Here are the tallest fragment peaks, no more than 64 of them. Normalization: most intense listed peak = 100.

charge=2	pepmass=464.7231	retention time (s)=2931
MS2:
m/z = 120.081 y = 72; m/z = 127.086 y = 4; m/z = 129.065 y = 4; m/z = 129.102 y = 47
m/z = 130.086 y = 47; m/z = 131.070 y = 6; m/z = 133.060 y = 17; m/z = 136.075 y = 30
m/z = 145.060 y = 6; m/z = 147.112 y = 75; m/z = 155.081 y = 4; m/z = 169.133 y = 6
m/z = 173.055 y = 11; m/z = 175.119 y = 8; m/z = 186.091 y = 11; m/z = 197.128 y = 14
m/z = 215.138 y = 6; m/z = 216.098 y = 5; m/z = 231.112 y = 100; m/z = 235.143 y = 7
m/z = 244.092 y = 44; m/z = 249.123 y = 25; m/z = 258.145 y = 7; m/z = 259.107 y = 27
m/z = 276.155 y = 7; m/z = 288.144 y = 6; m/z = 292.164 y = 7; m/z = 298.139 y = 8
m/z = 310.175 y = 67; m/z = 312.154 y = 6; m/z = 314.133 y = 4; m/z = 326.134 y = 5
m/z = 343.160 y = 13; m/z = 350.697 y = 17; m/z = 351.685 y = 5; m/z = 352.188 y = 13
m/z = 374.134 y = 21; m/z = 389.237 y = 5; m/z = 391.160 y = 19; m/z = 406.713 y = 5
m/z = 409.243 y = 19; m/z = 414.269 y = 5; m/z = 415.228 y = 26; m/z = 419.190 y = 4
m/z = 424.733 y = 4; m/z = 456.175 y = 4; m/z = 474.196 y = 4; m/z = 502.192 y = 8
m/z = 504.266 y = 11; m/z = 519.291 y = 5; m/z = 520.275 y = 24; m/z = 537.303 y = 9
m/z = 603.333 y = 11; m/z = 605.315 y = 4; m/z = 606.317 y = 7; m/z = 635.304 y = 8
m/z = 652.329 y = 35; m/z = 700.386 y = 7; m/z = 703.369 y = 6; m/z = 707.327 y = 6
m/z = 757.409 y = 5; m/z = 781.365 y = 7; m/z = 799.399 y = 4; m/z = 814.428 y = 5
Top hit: EFDQVYK
Probability: 0.99
PTMs: none; Elemental formula: C43H61N9O14; Calculated mass: 927.4338 Da; Precursor error: -2.3 ppm; Intensity explained: 60%; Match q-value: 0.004; Source protein: arginine--tRNA ligase (AXG93_3459s1170, A0A176W4C6); Position in protein: 347-353; Measured neutral mass: 927.432 Da
Peak identities:
ion	m/z
Imm-F	120.081
y1-18	129.102
y1-17	130.086
Imm-Y	136.075
y1	147.112
internal-DQ-28	216.098
internal-DQ	244.092
a2	249.123
b2-18	259.107
y2-18	292.164
y2	310.175
internal-DQV	343.160
b3-18	374.134
internal-FDQ	391.160
y3	409.243
b4-18	502.192
y4-18	519.291
y4-17	520.275
y4	537.303
y5-17	635.304
y5	652.329
y6	799.399

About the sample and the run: Sample source (organism): Marchantia polymorpha. The proteins were cleaved with trypsin. Measured on Orbitrap Exploris 480 (HCD).